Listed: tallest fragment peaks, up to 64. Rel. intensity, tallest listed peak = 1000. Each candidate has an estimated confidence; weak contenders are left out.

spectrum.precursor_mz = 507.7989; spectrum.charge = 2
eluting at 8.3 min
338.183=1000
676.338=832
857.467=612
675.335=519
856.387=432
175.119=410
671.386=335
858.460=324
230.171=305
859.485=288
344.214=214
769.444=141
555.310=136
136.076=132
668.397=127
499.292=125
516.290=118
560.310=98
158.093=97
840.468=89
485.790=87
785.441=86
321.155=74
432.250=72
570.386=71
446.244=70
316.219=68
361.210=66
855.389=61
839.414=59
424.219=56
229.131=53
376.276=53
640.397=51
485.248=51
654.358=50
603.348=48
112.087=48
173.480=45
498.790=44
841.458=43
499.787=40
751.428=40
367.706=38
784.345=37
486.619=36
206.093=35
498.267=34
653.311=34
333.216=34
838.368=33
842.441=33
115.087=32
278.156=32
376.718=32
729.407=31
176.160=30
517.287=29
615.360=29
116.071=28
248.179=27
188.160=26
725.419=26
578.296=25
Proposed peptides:
- [TMT6plex]-NPNLTAR	0.98
Chemical formula: C40[13C]4H76N13[15N]O13 | Monoisotopic mass: 1013.5821 Da | Mass error: +1.1 ppm | Explained intensity: 27% | Bonds covered: 5 of 6 | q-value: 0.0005 | Protein's organism: Chlamydomonas reinhardtii | Measured neutral mass: 1013.583 Da | Residues whose order the peaks leave open: P2-N3
Annotated peaks:
338.183=1000 "none"
676.338=832 "none"
857.467=612 "none"
675.335=519 "none"
856.387=432 "none"
175.119=410 "y1"
671.386=335 "y6"
858.460=324 "none"
230.171=305 "whole tag"
859.485=288 "none"
344.214=214 "b1"
769.444=141 "b5"
555.310=136 "b3"
136.076=132 "none"
668.397=127 "b4"
499.292=125 "precursor-NH3^2+"
516.290=118 "none"
560.310=98 "none"
158.093=97 "y1-NH3"
840.468=89 "none"
485.790=87 "none"
785.441=86 "none"
321.155=74 "none"
432.250=72 "none"
570.386=71 "none"
446.244=70 "none"
316.219=68 "a1"
361.210=66 "none"
855.389=61 "none"
839.414=59 "none"
424.219=56 "none"
229.131=53 "y2-NH3"
376.276=53 "none"
640.397=51 "a4"
485.248=51 "none"
654.358=50 "y6-NH3"
603.348=48 "none"
112.087=48 "imm. R-NH3"
173.480=45 "none"
498.790=44 "precursor-H2O^2+"
841.458=43 "none"
499.787=40 "none"
751.428=40 "b5-H2O"
367.706=38 "none"
784.345=37 "none"
486.619=36 "none"
206.093=35 "none"
498.267=34 "none"
653.311=34 "none"
333.216=34 "none"
838.368=33 "none"
842.441=33 "none"
115.087=32 "none"
278.156=32 "none"
376.718=32 "none"
729.407=31 "none"
176.160=30 "none"
517.287=29 "none"
615.360=29 "none"
116.071=28 "none"
248.179=27 "none"
188.160=26 "none"
725.419=26 "none"
578.296=25 "none"

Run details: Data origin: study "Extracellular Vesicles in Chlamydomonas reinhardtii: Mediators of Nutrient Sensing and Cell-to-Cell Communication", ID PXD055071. Organism of origin: Chlamydomonas reinhardtii. Experimental condition: material: extracellular vesicles from culture medium. Proteins were digested with trypsin. Spectra were acquired by HCD fragmentation; the instrument was Orbitrap Fusion.